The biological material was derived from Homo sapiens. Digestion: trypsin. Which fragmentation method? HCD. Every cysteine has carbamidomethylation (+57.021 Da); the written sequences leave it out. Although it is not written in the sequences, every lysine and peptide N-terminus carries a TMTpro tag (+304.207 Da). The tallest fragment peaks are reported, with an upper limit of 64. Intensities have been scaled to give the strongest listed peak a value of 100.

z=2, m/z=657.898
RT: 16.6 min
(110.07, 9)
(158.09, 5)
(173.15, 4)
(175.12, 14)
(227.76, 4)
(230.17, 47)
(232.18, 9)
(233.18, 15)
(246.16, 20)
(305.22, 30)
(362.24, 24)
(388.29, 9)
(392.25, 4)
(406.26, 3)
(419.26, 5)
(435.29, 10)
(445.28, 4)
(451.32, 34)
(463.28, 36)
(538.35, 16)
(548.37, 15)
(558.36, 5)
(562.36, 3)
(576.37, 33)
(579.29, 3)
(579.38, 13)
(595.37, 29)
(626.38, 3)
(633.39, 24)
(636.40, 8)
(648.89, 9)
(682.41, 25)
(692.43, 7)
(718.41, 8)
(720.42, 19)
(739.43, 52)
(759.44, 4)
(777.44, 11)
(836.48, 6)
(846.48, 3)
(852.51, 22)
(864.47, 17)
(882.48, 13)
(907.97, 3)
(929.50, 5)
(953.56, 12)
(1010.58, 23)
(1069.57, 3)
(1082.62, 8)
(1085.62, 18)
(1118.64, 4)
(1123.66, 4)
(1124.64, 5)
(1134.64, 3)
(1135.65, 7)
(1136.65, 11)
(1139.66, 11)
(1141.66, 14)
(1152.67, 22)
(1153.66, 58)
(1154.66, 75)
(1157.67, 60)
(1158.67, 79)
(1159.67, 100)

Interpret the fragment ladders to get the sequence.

A neutral mass of 1313.781 Da follows from the precursor at m/z 657.898 with charge 2+.

Starting from water plus a proton (19.018), the y series reads from the C-terminus:
y1 451.32: +432.30 = K(+304.21)
y2 538.35: +87.03 = S
y3 595.37: +57.02 = G
y4 682.41: +87.04 = S
y5 739.43: +57.02 = G
y6 852.51: +113.08 = L/I
y7 953.56: +101.05 = T
Delta mass, final y ion to intact peptide (MH+): 361.23 = G with the terminal +304.21

b series | from N-terminus | start H+ (1.007):
b1 362.24: +361.23 = G with the terminal +304.21
b2 463.28: +101.04 = T
b3 576.37: +113.09 = L/I
b4 633.39: +57.02 = G
b5 720.42: +87.03 = S
b6 777.44: +57.02 = G
b7 864.47: +87.03 = S
Final b -> MH+ less water: 432.31 = K(+304.21)

GTLGSGSK matches; calculated mass 1313.780 Da. The ladders do not distinguish L from I.

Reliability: secure
Peak assignments: {"739.43": "y5+", "463.28": "b2+", "451.32": "y1+", "576.37": "b3+", "305.22": "tag ion", "595.37": "y3+", "682.41": "y4+", "362.24": "b1+", "633.39": "b4+", "852.51": "y6+", "720.42": "b5+", "864.47": "b7+", "538.35": "y2+", "548.37": "a3+", "953.56": "y7+", "777.44": "b6+", "435.29": "a2+", "648.89": "parent-H2O++", "692.43": "a5+", "836.48": "a7+", "558.36": "b3-H2O+", "445.28": "b2-H2O+", "759.44": "b6-H2O+"}